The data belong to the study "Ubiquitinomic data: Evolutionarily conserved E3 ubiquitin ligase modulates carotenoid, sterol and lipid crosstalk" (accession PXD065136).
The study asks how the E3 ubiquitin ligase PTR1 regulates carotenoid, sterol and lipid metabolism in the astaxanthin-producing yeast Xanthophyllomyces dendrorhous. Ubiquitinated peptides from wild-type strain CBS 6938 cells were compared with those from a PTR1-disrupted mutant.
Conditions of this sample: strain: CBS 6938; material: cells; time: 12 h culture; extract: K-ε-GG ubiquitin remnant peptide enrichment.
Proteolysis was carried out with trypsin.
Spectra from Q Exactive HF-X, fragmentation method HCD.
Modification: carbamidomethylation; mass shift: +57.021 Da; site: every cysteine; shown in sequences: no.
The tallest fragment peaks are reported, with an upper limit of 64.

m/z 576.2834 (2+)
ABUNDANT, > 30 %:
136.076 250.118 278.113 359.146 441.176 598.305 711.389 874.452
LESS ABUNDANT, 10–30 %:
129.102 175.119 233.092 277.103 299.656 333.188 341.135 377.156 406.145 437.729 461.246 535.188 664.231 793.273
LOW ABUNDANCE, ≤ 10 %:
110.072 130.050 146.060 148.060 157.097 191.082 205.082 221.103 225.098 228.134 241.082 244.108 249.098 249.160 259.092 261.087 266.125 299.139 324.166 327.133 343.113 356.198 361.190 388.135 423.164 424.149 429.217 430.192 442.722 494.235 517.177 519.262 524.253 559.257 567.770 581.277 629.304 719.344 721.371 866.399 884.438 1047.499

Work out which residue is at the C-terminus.
Arginine (R)

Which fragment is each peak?
- a2, 250.118
- y5, 598.305
- y7, 874.452
- immonium Y, 136.076
- y6, 711.389
- b3, 441.176
- b2, 278.113
- y4, 461.246
- y5^2, 299.656
- y7^2, 437.729
- y1, 175.119
- y3, 333.188
- y8^2, 519.262
- y6^2, 356.198
- parent-NH3^2, 567.770
- immonium H, 110.072
- y7-NH3^2, 429.217
- b3-NH3, 424.149
- int(YY), 327.133
- b3-H2O, 423.164
- y5-NH3, 581.277
- int(YY-CO), 299.139
- b2-NH3, 261.087
- int(HQ), 266.125

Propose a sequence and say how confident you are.
NYYLHQSAR
Est. probability: 0.99
Lower-ranked matches: none

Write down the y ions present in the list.
y1, y3, y4, y5, y6, y7 and y8.

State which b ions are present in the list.
b2 and b3.

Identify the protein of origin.
ATP-dependent RNA helicase (A0A0F7SG13), residues 502 to 510.

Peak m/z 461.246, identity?
At m/z 461.246: y4, corresponding to the last 4 residues (QSAR), charge 1+.